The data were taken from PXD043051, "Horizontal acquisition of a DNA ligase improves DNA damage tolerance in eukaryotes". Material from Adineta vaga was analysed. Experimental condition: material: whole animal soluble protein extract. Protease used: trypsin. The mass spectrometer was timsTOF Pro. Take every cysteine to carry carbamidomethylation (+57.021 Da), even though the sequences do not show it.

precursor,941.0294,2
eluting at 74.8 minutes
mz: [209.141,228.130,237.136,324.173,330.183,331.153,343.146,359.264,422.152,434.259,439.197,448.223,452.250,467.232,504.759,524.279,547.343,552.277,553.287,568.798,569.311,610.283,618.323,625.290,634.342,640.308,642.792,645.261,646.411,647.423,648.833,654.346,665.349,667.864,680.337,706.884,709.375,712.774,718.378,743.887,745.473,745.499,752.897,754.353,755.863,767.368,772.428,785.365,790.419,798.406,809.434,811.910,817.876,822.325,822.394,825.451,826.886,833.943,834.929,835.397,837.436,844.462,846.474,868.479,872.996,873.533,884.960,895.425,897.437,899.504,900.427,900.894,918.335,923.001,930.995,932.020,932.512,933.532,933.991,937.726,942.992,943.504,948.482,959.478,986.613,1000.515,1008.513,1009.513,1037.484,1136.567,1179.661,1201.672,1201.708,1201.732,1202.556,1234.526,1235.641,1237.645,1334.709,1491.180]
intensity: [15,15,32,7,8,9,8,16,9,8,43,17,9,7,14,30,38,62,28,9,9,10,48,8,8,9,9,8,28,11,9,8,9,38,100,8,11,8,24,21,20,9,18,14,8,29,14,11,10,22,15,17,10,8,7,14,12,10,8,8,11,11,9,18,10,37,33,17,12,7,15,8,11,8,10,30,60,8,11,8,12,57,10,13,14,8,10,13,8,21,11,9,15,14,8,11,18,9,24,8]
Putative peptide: HVSDLQSQLQVVTSLVK
Estimated confidence: 99%
Other candidates: none close
Modifications: none; Chemical formula: C82H141N23O27; Precursor error: +4.0 ppm; Bond coverage: 13 of 16; Precursor neutral mass: 1880.044 Da
Ion assignments:
209.141: a2
237.136: b2
324.173: b3
359.264: y3
439.197: b4
448.223: b8^2
504.759: b9^2
524.279: a5
547.343: y5
552.277: b5
568.798: b10^2
618.323: b11^2
646.411: y6
667.864: b12^2
680.337: b6
709.375: b13-H2O^2
718.378: b13^2
745.473: y7
752.897: b14-H2O^2
767.368: b7
809.434: b15-H2O^2
873.533: y8
895.425: b8
932.020: precursor-H2O^2
932.512: precursor-NH3^2
986.613: y9
1008.513: b9
1136.567: b10
1201.708: y11
1235.641: b11
1334.709: b12